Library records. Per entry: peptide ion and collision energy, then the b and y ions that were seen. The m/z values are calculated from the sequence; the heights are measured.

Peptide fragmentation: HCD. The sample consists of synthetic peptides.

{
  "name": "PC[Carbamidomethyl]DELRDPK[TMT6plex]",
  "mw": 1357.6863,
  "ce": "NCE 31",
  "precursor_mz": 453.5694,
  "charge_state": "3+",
  "masses": [237.168, 258.091, 372.732, 373.118, 376.276, 429.274, 443.690, 473.328, 493.795, 502.160, 551.309, 588.355, 631.324, 886.372],
  "heights": [2, 7, 2, 3, 9, 18, 5, 29, 15, 3, 38, 3, 100, 2],
  "label": ["y2^2", "b2", "y4^2", "b3", "y1", "y5^2", "b7^2", "y2", "y6^2", "b4", "y7^2", "y3", "y8^2", "b7"]
}

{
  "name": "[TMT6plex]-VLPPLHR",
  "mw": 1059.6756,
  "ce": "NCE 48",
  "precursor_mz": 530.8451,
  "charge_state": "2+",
  "masses": [175.119, 312.178, 329.239, 425.262, 442.323, 522.315, 539.375, 619.367, 732.452],
  "heights": [88, 11, 98, 2, 100, 10, 7, 15, 6],
  "label": ["y1", "y2", "b1", "y3", "b2", "y4", "b3", "y5", "y6"]
}

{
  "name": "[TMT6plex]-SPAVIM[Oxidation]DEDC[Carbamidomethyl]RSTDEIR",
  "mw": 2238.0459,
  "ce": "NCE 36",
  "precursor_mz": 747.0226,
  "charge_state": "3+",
  "masses": [175.119, 288.203, 317.202, 417.246, 438.730, 485.292, 518.746, 532.273, 576.259, 584.361, 633.320, 640.780, 697.445, 698.294, 720.352, 844.480, 911.911, 959.507, 961.933, 976.432, 1032.974, 1036.484, 1088.550, 1203.576],
  "heights": [40, 70, 39, 38, 2, 20, 100, 3, 9, 45, 4, 41, 18, 2, 19, 2, 11, 6, 4, 12, 4, 4, 2, 7],
  "label": ["y1", "y2", "b1", "y3", "y7^2", "b3", "y8^2", "y4", "y9^2", "b4", "y5", "y10^2", "b5", "y11^2", "y6", "b6", "b14^2", "b7", "y16^2", "b15^2", "b16^2", "y8", "b8", "b9"]
}

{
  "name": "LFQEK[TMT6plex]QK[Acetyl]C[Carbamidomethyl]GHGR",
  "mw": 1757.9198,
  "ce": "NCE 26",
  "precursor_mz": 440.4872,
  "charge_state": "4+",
  "masses": [175.119, 232.140, 261.160, 293.629, 378.682, 414.563, 426.221, 442.711, 457.577, 500.263, 549.286, 586.251, 621.340, 685.862, 756.357, 884.416],
  "heights": [10, 6, 12, 4, 8, 24, 12, 12, 54, 100, 81, 24, 13, 11, 7, 4],
  "label": ["y1", "y2", "b2", "y5^2", "y6^2", "y8^3", "y4", "y7^2", "y9^3", "y10^3", "y11^3", "y5", "y8^2", "y9^2", "y6", "y7"]
}

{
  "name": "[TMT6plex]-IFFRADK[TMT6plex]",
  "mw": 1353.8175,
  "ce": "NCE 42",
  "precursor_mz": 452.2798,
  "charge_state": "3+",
  "masses": [343.254, 359.724, 376.276, 397.250, 432.768, 433.258, 490.323, 491.303, 506.793, 562.340, 637.391, 1012.578],
  "heights": [100, 4, 93, 22, 4, 6, 76, 47, 17, 48, 15, 1],
  "label": ["b1", "y4^2", "y1", "b4^2", "b5^2", "y5^2", "b2", "y2", "y6^2", "y3", "b3", "y6"]
}

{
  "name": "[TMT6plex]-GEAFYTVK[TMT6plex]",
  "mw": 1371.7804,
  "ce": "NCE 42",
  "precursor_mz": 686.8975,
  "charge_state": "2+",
  "masses": [287.192, 376.276, 416.234, 475.344, 487.271, 576.392, 634.340, 739.455, 797.403, 886.524, 898.451, 957.561, 997.519, 1086.603],
  "heights": [29, 99, 94, 42, 90, 49, 100, 33, 59, 16, 40, 12, 13, 2],
  "label": ["b1", "y1", "b2", "y2", "b3", "y3", "b4", "y4", "b5", "y5", "b6", "y6", "b7", "y7"]
}

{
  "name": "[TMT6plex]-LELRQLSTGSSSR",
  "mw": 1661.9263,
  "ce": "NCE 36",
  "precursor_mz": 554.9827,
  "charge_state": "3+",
  "masses": [175.119, 343.254, 371.245, 472.297, 493.237, 585.381, 594.284, 596.326, 614.367, 657.883, 660.847, 681.316, 701.399, 744.915, 794.400, 922.459],
  "heights": [36, 18, 36, 64, 27, 18, 27, 100, 18, 27, 18, 55, 27, 36, 27, 27],
  "label": ["y1", "b1", "b4^2", "b2", "y5", "b3", "y6", "y11^2", "b9^2", "b10^2", "y12^2", "y7", "b11^2", "b12^2", "y8", "y9"]
}

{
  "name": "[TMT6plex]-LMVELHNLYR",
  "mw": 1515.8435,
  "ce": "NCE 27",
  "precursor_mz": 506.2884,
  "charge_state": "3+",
  "masses": [175.119, 338.182, 343.254, 351.688, 408.230, 451.266, 472.751, 474.295, 476.778, 522.285, 533.799, 565.309, 573.363, 590.341, 671.873, 702.406, 815.490, 944.495, 1043.563],
  "heights": [8, 6, 4, 62, 56, 16, 3, 14, 29, 1, 22, 76, 19, 11, 4, 100, 56, 4, 1],
  "label": ["y1", "y2", "b1", "y5^2", "y6^2", "y3", "y7^2", "b2", "b6^2", "y8^2", "b7^2", "y4", "b3", "b8^2", "b9^2", "b4", "b5", "y7", "y8"]
}

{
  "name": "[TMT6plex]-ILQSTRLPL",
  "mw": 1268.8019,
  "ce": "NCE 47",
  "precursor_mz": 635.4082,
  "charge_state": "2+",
  "masses": [132.102, 229.155, 342.239, 343.254, 456.338, 464.793, 498.340, 584.397, 599.388, 671.429, 686.420, 772.477, 814.478, 927.562, 928.578, 1041.662],
  "heights": [2, 100, 9, 95, 63, 23, 8, 48, 6, 29, 8, 16, 15, 19, 9, 3],
  "label": ["y1", "y2", "y3", "b1", "b2", "b6^2", "y4", "b3", "y5", "b4", "y6", "b5", "y7", "y8", "b6", "b7"]
}